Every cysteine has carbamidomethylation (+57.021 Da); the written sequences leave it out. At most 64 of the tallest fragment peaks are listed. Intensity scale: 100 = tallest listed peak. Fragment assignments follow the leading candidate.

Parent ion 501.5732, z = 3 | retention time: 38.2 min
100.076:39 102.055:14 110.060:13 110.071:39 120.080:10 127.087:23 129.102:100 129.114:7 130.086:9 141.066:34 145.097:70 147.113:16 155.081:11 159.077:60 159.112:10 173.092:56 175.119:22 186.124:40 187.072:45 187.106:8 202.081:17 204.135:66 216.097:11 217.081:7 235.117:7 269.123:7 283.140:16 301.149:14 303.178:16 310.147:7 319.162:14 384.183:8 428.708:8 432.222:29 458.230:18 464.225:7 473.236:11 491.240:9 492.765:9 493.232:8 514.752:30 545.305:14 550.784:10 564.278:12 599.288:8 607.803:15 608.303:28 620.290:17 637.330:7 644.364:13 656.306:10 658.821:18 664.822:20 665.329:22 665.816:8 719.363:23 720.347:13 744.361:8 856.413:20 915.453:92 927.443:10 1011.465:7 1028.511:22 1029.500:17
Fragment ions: 175.119 y1 +R | 303.178 y3 +AG | 432.222 y4 +E | 545.305 y5 +I | 915.453 y9 | 458.230 y9(2+) | 550.784 y11(2+) +GK | 608.303 y12(2+) +D | 658.821 y13(2+) +T | 187.072 b2 +GE | 159.077 a2 | 301.149 int(DGK) | 102.055 Imm-E | 129.114 Imm-R
Putative peptide: GETDGKPGSEIEAGR, probability 99%
Molecular formula: C60H99N19O26; Explained intensity: 29%; Backbone bonds with an ion: 8 of 14; Precursor neutral mass: 1501.698 Da; Stretches of unproven order: G1-E2, G5-K6, P7-E10, A13-G14

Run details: For digestion, trypsin was used. Instrument = Orbitrap Exploris 480; fragmentation = HCD.